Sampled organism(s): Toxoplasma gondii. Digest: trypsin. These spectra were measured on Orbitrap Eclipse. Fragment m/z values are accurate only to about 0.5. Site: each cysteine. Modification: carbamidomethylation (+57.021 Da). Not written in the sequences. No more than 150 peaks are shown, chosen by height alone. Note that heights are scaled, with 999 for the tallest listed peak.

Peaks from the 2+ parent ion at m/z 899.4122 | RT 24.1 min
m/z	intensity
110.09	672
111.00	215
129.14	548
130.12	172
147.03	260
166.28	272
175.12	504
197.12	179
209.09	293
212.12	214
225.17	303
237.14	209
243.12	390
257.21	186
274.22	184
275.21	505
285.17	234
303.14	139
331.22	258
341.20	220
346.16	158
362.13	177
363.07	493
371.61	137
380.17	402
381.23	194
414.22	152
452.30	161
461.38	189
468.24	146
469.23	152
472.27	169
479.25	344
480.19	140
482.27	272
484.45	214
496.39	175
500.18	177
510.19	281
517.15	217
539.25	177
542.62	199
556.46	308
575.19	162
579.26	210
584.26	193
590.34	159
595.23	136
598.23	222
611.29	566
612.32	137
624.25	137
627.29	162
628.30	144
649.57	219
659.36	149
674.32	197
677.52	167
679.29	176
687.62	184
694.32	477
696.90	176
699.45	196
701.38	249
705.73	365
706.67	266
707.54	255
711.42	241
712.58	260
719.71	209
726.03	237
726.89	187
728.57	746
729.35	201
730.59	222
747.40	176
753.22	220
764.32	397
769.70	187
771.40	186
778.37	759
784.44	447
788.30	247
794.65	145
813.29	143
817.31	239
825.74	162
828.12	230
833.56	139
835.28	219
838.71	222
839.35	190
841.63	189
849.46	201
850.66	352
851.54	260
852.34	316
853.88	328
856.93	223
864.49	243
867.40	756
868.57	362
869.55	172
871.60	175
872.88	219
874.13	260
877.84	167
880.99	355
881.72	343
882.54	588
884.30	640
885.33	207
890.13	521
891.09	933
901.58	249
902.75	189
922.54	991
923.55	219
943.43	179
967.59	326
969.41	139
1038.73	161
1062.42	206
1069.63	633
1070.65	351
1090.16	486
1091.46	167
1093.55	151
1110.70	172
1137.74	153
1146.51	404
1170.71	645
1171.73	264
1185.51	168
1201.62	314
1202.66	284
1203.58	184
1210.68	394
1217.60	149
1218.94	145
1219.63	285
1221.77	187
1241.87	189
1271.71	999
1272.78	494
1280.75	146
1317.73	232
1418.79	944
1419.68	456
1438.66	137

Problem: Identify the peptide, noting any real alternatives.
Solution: {"QNHFTTFASSSTNAER": "secure, 99%"}

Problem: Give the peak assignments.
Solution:
* 110.09 = Imm-H
* 175.12 = y1
* 225.17 = b2-H2O
* 243.12 = b2
* 380.17 = b3
* 472.27 = y4-NH3
* 590.34 = y5
* 677.52 = y6
* 711.42 = b6-H2O
* 747.40 = y7-NH3
* 764.32 = y7
* 778.37 = y14^2+
* 851.54 = y8
* 922.54 = y9
* 923.55 = y9 iso1
* 1069.63 = y10
* 1070.65 = y10 iso1
* 1170.71 = y11
* 1171.73 = y11 iso1
* 1271.71 = y12
* 1272.78 = y12 iso1
* 1418.79 = y13
* 1419.68 = y13 iso1

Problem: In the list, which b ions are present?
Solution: b2 and b3.

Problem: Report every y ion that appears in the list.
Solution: y1, y5, y6, y7, y8, y9, y10, y11, y12, y13 and y14.